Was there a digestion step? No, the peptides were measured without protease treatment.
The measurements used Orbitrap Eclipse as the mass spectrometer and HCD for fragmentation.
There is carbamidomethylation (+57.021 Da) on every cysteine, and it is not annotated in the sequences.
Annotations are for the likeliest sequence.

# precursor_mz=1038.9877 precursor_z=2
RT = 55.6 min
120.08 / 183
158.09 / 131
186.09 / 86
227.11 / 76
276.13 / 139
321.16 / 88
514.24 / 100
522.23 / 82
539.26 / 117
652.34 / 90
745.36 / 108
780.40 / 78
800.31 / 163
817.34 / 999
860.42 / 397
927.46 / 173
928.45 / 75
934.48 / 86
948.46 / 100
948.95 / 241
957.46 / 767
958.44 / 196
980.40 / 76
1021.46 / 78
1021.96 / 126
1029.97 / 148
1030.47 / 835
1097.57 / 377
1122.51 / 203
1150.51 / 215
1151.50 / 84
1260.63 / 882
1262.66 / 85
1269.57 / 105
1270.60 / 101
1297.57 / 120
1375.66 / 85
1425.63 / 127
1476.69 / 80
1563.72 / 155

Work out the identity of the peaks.
120.08	immonium F
158.09	a2
186.09	b2
276.13	int. FQ
321.16	y2-NH3
514.24	b5
522.23	y4-NH3
539.26	y4
652.34	y5
780.40	y6
800.31	b8-NH3
817.34	b8
860.42	y14^2+
927.46	y7
948.46	b17^2+
980.40	b9
1029.97	p-H2O^2+
1030.47	p-NH3^2+
1097.57	y9
1122.51	a11
1150.51	b11
1260.63	y10
1297.57	b12
1375.66	y11
1425.63	b13
1476.69	y12
1563.72	y13

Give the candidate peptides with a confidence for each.
#1 NAGDRSTDYGIFQINSRY (confidence 99%)

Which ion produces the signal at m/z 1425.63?
The signal at m/z 1425.63 corresponds to b13, namely the first 13 residues (NAGDRSTDYGIFQ), charge 1+.

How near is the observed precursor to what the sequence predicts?
Computed m/z 1038.9903, giving -2.5 ppm error.

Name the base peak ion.
m/z 817.34 is labelled b8, which refers to the first 8 residues (NAGDRSTD), charge 1+.